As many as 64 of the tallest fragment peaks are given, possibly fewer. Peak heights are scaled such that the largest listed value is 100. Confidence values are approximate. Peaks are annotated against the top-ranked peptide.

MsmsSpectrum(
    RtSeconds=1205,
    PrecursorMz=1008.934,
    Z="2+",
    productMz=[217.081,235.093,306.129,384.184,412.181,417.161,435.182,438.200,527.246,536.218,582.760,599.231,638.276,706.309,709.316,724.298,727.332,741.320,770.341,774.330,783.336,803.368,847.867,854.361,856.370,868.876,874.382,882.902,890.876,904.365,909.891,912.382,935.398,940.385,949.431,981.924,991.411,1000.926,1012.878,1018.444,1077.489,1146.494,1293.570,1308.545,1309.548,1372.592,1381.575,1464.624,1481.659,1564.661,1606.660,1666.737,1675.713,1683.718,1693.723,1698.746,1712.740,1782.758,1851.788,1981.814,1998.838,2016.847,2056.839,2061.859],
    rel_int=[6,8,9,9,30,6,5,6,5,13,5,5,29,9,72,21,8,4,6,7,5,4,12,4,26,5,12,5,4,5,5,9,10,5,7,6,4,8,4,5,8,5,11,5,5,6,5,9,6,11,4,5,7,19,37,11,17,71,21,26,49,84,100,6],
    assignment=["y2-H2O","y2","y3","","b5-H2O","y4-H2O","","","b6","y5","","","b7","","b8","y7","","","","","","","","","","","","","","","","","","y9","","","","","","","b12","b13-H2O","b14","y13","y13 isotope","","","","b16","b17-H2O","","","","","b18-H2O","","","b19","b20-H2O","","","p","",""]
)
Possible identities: {"AEGTAPE(-h2o)APAAESESTTEASE": "outside chance, 25%", "AEGT(-h2o)APEAPAAESESTTEASE": "outside chance, 5%"}

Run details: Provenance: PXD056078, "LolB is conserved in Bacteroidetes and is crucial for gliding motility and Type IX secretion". In terms of species, the sample is from Flavobacterium johnsoniae. Enzymatic digestion was performed using trypsin. Instrument for these spectra: timsTOF Pro.